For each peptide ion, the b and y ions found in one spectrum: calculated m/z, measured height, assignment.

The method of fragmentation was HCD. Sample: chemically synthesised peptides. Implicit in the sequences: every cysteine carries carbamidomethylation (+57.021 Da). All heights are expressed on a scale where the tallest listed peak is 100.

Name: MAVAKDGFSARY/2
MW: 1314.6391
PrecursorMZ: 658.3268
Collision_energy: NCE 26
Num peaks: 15
182.0812 18 y1
203.0849 55 b2
302.1533 45 b3
373.1904 18 b4
472.2352 36 y8^2
507.7538 45 y9^2
557.2880 55 y10^2
567.7899 9 b11^2
592.8066 36 y11^2
616.3123 18 b6
700.3413 45 y6
815.3682 100 y7
943.4632 64 y8
1014.5003 64 y9
1113.5687 18 y10

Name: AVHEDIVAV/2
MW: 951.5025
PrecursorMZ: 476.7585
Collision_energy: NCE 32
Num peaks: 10
118.0863 47 y1
171.1128 6 b2
189.1234 53 y2
276.6243 1 b5^2
308.1717 17 b3
437.2143 12 b4
552.2413 77 b5
665.3253 100 b6
764.3937 35 b7
835.4308 8 b8

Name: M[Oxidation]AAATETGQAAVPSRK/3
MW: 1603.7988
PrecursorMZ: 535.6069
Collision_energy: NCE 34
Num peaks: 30
147.1128 4 y1
219.0798 23 b2
244.1530 10 y4^2
290.1169 16 b3
293.6872 3 y5^2
329.2057 2 y6^2
361.1540 5 b4
364.7243 4 y7^2
390.2459 3 y3
457.2643 4 y9^2
462.2017 3 b5
487.2987 100 y4
507.7882 6 y10^2
572.3094 4 y11^2
586.3671 27 y5
591.2443 5 b6
622.8333 10 y12^2
657.4042 40 y6
658.3519 9 y13^2
692.2920 5 b7
693.8704 10 y14^2
728.4413 36 y7
749.3134 2 b8
856.4999 5 y8
877.3720 6 b9
913.5214 8 y9
948.4091 3 b10
1014.5691 7 y10
1019.4462 2 b11
1143.6117 1 y11

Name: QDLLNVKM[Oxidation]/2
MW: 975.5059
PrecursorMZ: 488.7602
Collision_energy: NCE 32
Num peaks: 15
166.0532 100 y1
244.0928 22 b2
294.1482 58 y2
310.6754 4 y5^2
357.1768 12 b3
367.2175 1 y6^2
393.2166 21 y3
406.2372 1 b7^2
470.2609 2 b4
507.2596 48 y4
584.3038 2 b5
620.3436 32 y5
733.4277 13 y6
811.4672 9 b7
848.4546 8 y7